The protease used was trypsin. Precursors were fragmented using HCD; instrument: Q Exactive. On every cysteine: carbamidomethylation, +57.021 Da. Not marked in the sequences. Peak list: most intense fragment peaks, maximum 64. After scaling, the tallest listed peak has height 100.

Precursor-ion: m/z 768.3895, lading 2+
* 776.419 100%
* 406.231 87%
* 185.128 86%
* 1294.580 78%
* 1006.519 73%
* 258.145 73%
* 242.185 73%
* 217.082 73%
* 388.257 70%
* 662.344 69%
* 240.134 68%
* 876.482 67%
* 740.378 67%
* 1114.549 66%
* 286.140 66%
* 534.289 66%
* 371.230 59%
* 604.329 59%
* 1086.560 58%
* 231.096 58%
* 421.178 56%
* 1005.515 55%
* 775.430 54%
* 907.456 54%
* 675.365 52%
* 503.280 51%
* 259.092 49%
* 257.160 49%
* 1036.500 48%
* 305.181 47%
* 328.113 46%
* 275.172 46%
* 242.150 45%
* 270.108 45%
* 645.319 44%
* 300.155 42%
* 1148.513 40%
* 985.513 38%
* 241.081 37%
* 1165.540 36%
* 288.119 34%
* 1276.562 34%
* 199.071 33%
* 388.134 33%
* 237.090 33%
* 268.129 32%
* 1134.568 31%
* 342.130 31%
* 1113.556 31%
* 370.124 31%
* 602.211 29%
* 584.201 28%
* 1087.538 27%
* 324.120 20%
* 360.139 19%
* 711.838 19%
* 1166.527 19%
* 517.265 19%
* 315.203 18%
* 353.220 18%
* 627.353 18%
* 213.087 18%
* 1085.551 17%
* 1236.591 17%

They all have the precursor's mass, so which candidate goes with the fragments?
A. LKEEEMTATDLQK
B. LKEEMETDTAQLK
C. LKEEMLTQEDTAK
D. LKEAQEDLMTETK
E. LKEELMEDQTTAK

A.

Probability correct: 0.99
Fragment annotation: 242.19 is b2; 257.16 is y2-H2O; 258.15 is y2-NH3; 270.11 is internal ATD-H2O; 275.17 is y2; 288.12 is internal ATD; 353.22 is b3-H2O; 370.12 is internal EEE-H2O; 371.23 is b3; 388.13 is internal EEE; 388.26 is y3; 503.28 is y4; 604.33 is y5; 675.37 is y6; 711.84 is y12++; 776.42 is y7; 907.46 is y8; 1036.50 is y9; 1148.51 is b10; 1165.54 is y10; 1276.56 is y11-H2O; 1294.58 is y11
Further peaks fit a co-eluting peptide: LADTEETLQQTSAK, 2+, precursor 767.89. Ions: 185.13 is b2; 300.16 is b3; 305.18 is y3; 406.23 is y4; 534.29 is y5; 662.34 is y6; 775.43 is y7; 876.48 is y8; 1005.52 is y9; 1134.57 is y10